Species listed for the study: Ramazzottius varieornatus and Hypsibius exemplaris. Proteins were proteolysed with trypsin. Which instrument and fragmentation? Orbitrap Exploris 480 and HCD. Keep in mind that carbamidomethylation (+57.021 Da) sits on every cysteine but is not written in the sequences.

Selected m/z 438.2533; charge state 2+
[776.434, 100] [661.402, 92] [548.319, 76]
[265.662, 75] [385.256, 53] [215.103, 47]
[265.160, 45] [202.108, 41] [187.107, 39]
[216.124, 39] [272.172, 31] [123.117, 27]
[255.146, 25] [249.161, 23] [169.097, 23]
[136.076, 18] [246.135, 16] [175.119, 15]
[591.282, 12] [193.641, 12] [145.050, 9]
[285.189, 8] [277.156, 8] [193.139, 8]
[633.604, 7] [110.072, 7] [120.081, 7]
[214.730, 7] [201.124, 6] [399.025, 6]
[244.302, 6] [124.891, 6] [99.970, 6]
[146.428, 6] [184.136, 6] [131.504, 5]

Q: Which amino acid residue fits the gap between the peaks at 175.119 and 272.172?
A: It works out to 97.053, which fits proline (P) (residue mass 97.053).

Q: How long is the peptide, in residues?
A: Peptide length = 7 residues.

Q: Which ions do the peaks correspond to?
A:
| m/z | ion |
|---|---|
| 136.076 | imm. Y |
| 175.119 | y1 |
| 187.107 | a2 |
| 215.103 | b2 |
| 249.161 | int LY-CO |
| 255.146 | y2-NH3 |
| 272.172 | y2 |
| 277.156 | int LY |
| 385.256 | y3 |
| 548.319 | y4 |
| 661.402 | y5 |
| 776.434 | y6 |

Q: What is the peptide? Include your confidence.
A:
1. VDLYIPR	confident, 99%

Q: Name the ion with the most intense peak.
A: That peak, m/z 776.434, is y6: the last 6 residues (DLYIPR), charge 1+.

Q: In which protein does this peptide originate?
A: 40S ribosomal protein S21 (RvY_12918-1, A0A1D1VL39, Ramazzottius varieornatus), residues 9 to 15 (other genes whose proteins hold it: 1).